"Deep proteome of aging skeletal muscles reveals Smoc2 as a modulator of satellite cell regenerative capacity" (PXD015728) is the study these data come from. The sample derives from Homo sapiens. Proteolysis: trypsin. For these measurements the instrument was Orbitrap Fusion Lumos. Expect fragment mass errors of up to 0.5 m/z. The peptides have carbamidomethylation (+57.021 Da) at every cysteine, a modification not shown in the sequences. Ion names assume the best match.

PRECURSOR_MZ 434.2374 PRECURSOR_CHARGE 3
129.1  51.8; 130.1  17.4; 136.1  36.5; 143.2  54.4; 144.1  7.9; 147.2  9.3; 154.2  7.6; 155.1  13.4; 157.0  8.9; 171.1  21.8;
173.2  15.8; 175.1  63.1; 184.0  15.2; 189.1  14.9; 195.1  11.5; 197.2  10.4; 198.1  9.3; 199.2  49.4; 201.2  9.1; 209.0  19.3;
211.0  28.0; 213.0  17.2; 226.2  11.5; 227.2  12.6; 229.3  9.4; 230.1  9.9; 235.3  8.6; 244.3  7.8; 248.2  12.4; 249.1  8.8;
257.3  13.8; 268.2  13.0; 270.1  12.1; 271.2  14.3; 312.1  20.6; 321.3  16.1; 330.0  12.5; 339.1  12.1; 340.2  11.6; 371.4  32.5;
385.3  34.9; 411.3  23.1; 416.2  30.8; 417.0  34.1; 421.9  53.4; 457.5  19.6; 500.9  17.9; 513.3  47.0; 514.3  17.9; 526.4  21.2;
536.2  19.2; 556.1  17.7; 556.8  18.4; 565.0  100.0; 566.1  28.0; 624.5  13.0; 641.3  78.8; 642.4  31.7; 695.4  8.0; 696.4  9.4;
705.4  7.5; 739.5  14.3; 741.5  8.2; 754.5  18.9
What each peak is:
175.1 y1
129.1 b2++
385.3 b3
513.3 b4
229.3 a2
Sequence: KQQKEQEQVR
ID confidence: 60%
Also possible: something unlisted, 40%